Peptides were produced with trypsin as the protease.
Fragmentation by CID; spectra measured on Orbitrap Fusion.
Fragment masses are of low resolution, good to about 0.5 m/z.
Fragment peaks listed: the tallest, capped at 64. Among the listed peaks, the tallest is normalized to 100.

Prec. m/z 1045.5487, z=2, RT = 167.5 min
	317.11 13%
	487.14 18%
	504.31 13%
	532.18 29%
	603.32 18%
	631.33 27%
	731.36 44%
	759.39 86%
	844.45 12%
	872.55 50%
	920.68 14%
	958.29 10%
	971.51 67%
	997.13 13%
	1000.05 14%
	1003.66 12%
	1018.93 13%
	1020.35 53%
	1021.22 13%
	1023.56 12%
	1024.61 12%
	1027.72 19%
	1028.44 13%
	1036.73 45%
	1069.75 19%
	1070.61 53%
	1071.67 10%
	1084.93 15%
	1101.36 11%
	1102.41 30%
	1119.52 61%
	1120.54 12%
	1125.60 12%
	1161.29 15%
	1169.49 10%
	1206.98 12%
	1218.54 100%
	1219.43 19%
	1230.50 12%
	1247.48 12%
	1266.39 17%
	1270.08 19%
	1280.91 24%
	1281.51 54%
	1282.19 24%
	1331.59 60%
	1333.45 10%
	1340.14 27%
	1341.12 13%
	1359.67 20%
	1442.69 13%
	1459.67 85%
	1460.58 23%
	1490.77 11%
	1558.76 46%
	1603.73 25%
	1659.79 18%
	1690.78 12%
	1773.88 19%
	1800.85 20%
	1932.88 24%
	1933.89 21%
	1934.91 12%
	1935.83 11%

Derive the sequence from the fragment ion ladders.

A neutral mass of 2089.083 Da follows from the precursor at m/z 1045.5487 with charge 2+.

In the y series, reading runs from the C-terminus and begins at water plus a proton (19.018):
y? 487.14: +468.12 = a gap of unknown composition
y? 731.36: +244.22 = a gap that may be D + E, or F + P, or L/I + M, or M(+15.99) + P (this step gives no order)
y? 1020.35: +288.99 = a gap that may be C(+57.02) + E (this step gives no order)
y? 1119.52: +99.17 = V
y? 1218.54: +99.02 = V
y? 1331.59: +113.05 = L/I
y? 1459.67: +128.08 = Q
y? 1558.76: +99.09 = V
y? 1659.79: +101.03 = T
y? 1773.88: +114.09 = N
Subtract the last y ion from the whole peptide (MH+): 316.21 = S with the terminal +229.16

b ladder, starting at 1.007 for a proton, read from the N-terminus:
b1 317.11: +316.10 = S with the terminal +229.16
b3 532.18: +215.07 = a gap that may be N + T, or Q + S (this step gives no order)
b4 631.33: +99.15 = V
b5 759.39: +128.06 = Q
b6 872.55: +113.16 = L/I
b7 971.51: +98.96 = V
b8 1070.61: +99.10 = V
b9 1230.50: +159.89 = C(+57.02)
b10 1359.67: +129.17 = E
b11 1490.77: +131.10 = M
b12 1603.73: +112.96 = L/I
b13 1690.78: +87.05 = S
From the last b ion up to MH+ less water: 381.30 = a gap of unknown composition

So far the sequence reads (+229.16)-SNTVQLVVC(+57.02)EMLS[381.30 Da], with masses in place of the unread parts. Read L as L or I.

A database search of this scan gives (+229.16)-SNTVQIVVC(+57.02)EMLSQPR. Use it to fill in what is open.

QPR accounts for the 381.30 gap (calc. 381.212).
The peptide's calculated mass is 2089.086 Da.

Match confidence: 0.99
Peak assignments:
- b1, 317.11
- y4, 487.14
- a3, 504.31
- b3, 532.18
- a4, 603.32
- b4, 631.33
- y6, 731.36
- b5, 759.39
- a6, 844.45
- b6, 872.55
- b7, 971.51
- y8, 1020.35
- y8 M+1, 1021.22
- precursor-H2O++, 1036.73
- b8, 1070.61
- b8 M+1, 1071.67
- y9-NH3, 1102.41
- y9, 1119.52
- y9 M+1, 1120.54
- y10, 1218.54
- y10 M+1, 1219.43
- b9, 1230.50
- y11, 1331.59
- b10, 1359.67
- y12-NH3, 1442.69
- y12, 1459.67
- y12 M+1, 1460.58
- b11, 1490.77
- y13, 1558.76
- b12, 1603.73
- y14, 1659.79
- b13, 1690.78
- y15, 1773.88
- b14-H2O, 1800.85